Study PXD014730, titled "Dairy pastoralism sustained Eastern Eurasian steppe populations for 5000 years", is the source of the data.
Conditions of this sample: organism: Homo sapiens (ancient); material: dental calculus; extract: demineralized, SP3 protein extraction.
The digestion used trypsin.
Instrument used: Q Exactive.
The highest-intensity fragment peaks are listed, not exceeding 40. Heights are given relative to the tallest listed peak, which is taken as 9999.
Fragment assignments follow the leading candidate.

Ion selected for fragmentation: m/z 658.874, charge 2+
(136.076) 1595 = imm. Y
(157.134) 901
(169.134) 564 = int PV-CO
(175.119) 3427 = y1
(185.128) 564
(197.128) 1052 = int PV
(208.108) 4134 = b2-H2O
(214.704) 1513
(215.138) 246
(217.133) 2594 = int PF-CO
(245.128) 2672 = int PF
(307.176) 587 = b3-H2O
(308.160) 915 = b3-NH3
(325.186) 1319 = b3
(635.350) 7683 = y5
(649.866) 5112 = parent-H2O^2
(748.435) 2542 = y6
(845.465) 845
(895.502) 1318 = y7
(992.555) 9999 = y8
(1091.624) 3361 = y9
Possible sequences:
* QPVPFLPSYLR (prob. 99%)
Bond coverage: 6 of 10
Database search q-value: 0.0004
Stretches of unproven order: Q1-P2, P7-L10